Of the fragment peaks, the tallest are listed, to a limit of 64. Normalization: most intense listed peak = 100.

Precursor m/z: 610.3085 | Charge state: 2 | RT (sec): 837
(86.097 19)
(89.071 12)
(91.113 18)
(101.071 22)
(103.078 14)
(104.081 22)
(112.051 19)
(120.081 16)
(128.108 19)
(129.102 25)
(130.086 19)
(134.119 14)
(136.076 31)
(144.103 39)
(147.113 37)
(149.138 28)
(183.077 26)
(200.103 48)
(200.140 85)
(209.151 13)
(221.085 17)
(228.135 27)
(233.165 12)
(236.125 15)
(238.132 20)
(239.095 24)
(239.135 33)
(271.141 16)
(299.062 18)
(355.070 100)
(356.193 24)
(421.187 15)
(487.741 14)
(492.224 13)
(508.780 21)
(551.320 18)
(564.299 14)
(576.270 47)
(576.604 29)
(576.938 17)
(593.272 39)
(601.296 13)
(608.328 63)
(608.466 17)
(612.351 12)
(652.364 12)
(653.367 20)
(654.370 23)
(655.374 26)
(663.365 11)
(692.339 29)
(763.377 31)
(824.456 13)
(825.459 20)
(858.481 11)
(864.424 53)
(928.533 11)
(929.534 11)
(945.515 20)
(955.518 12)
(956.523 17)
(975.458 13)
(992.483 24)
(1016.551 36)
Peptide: NLQTAVTAC[+57.0215]NK
Confidence in the match: almost certain
Modifications: carbamidomethylation on C9 | Chemical formula: C49H86N16O18S | Calculated monoisotopic mass: 1218.6027 Da | Matched intensity: 31% | Cleavages seen: 8 of 10 | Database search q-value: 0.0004 | Precursor neutral mass: 1218.602 Da | Stretches of unproven order: N1-L2, C9-N10
Fragment assignments: immonium L/I (86.097) | immonium Q (101.071) | y1-H2O (129.102) | y1-NH3 (130.086) | y1 (147.113) | a2 (200.140) | b2 (228.135) | b3 (356.193) | y3 (421.187) | y9-H2O++ (487.741) | y4 (492.224) | y5 (593.272) | y6 (692.339) | y7 (763.377) | y8 (864.424) | y9-NH3 (975.458) | y9 (992.483)

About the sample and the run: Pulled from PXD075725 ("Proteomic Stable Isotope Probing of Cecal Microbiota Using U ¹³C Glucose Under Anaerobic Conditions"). Proteomic stable isotope probing was used to identify active members of mouse cecal microbiota that assimilate carbon from glucose. Cecal microbiota were incubated anaerobically in deoxygenated M9 medium with 100% U-13C glucose, and proteins were analysed by metaproteomics to measure 13C incorporation. Proteins extracted from anaerobic cultures, FASP trypsin digestion (30 kDa filters), desalted; 1 µg peptides on XSelect CSH C18 nanoLC, 90 min gradient, Orbitrap Fusion DDA, HCD MS2 at 30,000 resolution, 5 m/z isolation window. Sample details: organism: mouse cecal microbiota; treatment: 100% U-13C glucose labelling; medium: deoxygenated M9 medium with 0.3 g/L sodium thioglycolate; setting: anaerobic incubation. For digestion, trypsin was used. MS/MS on Orbitrap Fusion Lumos, fragmentation by HCD.